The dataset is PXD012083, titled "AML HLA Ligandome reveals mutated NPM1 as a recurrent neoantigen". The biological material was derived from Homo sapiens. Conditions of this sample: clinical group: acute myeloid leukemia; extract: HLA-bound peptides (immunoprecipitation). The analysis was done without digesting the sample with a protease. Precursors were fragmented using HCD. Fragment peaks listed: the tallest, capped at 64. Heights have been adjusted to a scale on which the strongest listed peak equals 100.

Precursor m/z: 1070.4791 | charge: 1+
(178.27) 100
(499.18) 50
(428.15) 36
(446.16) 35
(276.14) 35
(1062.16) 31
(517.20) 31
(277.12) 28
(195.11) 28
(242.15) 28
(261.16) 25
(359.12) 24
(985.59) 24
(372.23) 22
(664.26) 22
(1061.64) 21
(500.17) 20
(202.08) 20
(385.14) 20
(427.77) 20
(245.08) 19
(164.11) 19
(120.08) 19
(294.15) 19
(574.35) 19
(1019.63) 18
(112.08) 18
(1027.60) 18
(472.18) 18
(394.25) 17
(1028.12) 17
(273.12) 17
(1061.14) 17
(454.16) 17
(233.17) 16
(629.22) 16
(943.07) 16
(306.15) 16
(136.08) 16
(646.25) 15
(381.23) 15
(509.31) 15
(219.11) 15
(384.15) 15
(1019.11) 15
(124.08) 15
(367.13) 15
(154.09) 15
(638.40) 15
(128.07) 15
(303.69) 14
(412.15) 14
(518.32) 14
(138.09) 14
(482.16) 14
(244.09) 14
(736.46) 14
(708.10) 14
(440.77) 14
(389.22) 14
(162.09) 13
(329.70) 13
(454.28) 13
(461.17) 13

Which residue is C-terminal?
The residue is phenylalanine (F).

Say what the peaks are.
499.18 b5-H2O, 428.15 b4-H2O, 446.16 b4, 276.14 y2-H2O, 517.20 b5, 359.12 b3, 664.26 b6, 500.17 b5-NH3, 245.08 b2, 120.08 immonium F, 294.15 y2, 273.12 NSA internal, 306.15 SAF internal, 646.25 b6-H2O, 389.22 y3-H2O

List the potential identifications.
DENSAFLQF, probability 99%

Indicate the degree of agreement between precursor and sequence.
With a calculated m/z of 1070.4789, the error comes to +0.2 ppm.

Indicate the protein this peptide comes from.
Spectrin alpha chain, non-erythrocytic 1 (SPTAN1, Q13813), residues 1973 to 1981.